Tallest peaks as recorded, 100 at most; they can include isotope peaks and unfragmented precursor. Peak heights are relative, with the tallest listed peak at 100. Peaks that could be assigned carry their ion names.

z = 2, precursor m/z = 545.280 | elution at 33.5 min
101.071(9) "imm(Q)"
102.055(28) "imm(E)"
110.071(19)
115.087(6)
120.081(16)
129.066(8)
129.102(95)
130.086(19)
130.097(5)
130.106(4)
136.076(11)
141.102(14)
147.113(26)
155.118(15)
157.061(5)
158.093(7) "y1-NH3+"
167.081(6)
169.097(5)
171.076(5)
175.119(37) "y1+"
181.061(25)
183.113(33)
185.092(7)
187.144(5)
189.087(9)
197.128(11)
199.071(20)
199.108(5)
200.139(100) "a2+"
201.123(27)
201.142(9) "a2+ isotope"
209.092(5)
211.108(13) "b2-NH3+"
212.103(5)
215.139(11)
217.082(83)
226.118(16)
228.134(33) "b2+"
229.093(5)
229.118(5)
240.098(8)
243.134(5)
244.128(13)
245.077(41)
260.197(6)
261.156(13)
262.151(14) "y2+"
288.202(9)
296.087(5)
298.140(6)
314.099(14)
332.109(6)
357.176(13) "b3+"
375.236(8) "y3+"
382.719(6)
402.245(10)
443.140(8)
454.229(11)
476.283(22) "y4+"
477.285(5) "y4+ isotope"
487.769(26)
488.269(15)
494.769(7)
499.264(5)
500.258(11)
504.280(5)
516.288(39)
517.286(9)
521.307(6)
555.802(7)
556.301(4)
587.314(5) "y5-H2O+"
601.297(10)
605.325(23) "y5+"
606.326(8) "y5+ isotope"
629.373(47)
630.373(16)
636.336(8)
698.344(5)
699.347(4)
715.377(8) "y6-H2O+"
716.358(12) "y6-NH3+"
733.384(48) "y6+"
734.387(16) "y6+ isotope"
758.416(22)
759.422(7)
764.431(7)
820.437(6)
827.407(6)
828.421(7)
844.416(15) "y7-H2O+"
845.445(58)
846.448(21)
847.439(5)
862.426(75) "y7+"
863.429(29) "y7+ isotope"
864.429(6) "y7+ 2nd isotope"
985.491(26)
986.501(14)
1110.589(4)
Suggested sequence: NLEQETLSR 99%
Mods: none; Intensity explained: 33%; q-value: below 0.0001; Species: Drosophila melanogaster; Order not shown by the fragments: N1-L2

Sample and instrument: The analysed material came from Drosophila melanogaster. Digestion enzyme: trypsin. Instrument and fragmentation method: Q Exactive, HCD.